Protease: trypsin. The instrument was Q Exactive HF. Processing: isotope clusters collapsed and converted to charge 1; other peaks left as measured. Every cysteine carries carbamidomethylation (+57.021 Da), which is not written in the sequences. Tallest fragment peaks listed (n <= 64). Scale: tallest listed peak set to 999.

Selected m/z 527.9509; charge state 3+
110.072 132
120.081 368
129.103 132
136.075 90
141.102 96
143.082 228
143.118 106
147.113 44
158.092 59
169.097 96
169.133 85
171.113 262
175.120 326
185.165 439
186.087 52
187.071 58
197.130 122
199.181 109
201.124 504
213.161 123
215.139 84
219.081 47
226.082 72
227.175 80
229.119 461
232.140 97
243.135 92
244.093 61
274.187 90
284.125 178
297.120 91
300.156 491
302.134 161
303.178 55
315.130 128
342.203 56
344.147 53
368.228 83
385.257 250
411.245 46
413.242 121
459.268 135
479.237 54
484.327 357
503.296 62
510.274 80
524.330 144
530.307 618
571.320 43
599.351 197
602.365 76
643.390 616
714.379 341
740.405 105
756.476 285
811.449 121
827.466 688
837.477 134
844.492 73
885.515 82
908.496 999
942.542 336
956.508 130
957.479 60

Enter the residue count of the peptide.
The peptide has 14 residues.

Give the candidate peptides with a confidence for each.
- VIENAFPATDIHVR | 0.99

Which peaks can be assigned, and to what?
  110.072 immonium H
  120.081 immonium F
  158.092 y(1)-NH3
  175.120 y(1)
  185.165 a(2)
  213.161 b(2)
  274.187 y(2)
  297.120 internal-ENA-H2O
  315.130 internal-ENA
  342.203 b(3)
  411.245 y(3)
  524.330 y(4)
  740.405 y(6)
  811.449 y(7)
  908.496 y(8)

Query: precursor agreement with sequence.
We calculate m/z 527.9510, so the error is -0.1 ppm.

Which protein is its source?
PhoH-like protein (ybeZ2, A0ABY3Z6W7), residues 35 to 48.